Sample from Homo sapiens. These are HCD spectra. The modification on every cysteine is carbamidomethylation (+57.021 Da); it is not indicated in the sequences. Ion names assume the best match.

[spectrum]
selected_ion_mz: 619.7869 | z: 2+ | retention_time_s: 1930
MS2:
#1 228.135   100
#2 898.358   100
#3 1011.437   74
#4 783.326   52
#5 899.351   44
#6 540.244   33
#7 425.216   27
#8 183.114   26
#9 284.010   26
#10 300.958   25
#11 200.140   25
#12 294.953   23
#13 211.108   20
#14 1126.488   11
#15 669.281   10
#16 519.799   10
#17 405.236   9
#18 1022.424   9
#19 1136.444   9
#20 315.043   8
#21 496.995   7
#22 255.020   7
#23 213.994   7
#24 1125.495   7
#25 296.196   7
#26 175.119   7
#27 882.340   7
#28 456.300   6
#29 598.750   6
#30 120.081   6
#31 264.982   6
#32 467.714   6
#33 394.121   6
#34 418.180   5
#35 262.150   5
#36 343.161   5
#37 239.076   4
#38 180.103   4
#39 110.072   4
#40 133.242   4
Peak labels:
  228.14 b2
  898.36 y7
  1011.44 y8
  783.33 y6
  540.24 y4
  425.22 y3
  200.14 a2
  211.11 b2-NH3
  669.28 y5
  1125.50 y9
  175.12 y1
  262.15 y2
  343.16 internal-NID
Ranking: {"LNIDNEDYSR": 0.99}
Formula: C51H79N15O21
Monoisotopic mass: 1237.5575 Da
Intensity explained: 61%
Bond coverage: 9 of 9
Species: Homo sapiens